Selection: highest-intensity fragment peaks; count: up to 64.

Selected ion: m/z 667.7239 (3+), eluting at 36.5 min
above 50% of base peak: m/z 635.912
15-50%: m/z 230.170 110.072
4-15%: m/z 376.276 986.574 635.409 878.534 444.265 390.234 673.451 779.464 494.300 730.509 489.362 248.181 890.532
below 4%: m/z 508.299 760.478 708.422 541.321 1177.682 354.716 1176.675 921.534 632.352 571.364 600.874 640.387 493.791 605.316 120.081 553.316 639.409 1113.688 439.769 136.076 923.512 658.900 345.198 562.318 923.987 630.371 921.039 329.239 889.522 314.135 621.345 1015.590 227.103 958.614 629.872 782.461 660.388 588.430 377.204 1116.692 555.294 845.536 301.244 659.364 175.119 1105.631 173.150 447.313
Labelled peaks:
intact tag	230.170
imm(H)	110.072
y1	376.276
y7	986.574
b6	878.534
b5^2+	390.234
y4	673.451
b5	779.464
y2	489.362
b7^2+	508.299
y5	760.478
b4	708.422
b4^2+	354.716
b3	571.364
y7^2+	493.791
y8-18^2+	553.316
b6^2+	439.769
b1	345.198
y8^2+	562.318
y6	889.522
internal PES	314.135
b9^2+	621.345
b7	1015.590
y8-18	1105.631
First choice: [+229.1629]-DLLHAVHPESPSLK[+229.1629]
Confidence: near certain, 99%
Mods: a TMT 6/10/11-plex tag on the N-terminus and a TMT 6/10/11-plex tag on K14 | Molecular formula: C85[13C]8H151N21[15N]2O25 | Explained intensity: 38% | Cleavages seen: 11 of 13 | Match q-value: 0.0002 | Species: Rattus norvegicus | Neutral mass: 2000.150 Da | Order not fixed by the main ion series: P11-S12
Apparently also in the isolation window: [+229.1629]-M[+15.9949]LDAAVIK[+229.1629]/2 at m/z 667.91, with y3 588.430, b3 605.316, y6 845.536, y7 958.614

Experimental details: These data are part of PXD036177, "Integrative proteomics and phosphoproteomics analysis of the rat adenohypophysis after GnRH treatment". Derived from Rattus norvegicus. Recorded for this sample: material: adenohypophysis; multiplexed conditions: negative control and GnRH (gonadorelin) treated. Protein cleavage by trypsin. Spectra from Q Exactive HF, fragmentation method HCD.